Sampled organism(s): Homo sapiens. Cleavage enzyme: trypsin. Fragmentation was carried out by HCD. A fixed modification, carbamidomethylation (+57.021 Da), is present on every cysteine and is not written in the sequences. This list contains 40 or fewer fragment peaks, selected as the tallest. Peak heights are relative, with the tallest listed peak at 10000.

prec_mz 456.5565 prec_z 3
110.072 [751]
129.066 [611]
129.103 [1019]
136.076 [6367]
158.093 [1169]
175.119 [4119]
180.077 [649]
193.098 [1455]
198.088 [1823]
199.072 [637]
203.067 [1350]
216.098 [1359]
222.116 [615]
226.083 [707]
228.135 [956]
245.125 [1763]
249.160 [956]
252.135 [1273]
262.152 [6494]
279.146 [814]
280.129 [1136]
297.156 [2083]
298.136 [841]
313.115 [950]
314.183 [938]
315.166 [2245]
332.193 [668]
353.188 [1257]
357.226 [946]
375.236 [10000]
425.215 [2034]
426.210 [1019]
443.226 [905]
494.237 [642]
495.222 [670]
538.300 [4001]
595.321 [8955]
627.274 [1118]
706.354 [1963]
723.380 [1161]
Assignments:
  175.119 y1+
  262.152 y2+
  375.236 y3+
  538.300 y4+
  595.321 y5+
  723.380 y6+
  216.098 b2+
  315.166 b3+
  443.226 b4+
  158.093 y1-NH3+
  245.125 y2-NH3+
  357.226 y3-H2O+
  706.354 y6-NH3+
  353.188 y6-H2O++
  198.088 b2-H2O+
  199.072 b2-NH3+
  297.156 b3-H2O+
  425.215 b4-H2O+
  627.274 b6-H2O+
  203.067 int(SD)
  228.135 int(VQ)
  136.076 Y immonium
First choice: QSVQSDQGYISR (99%)
PTMs: none
Mass error: -0.0 ppm
Explained intensity: 80%
Organism: Homo sapiens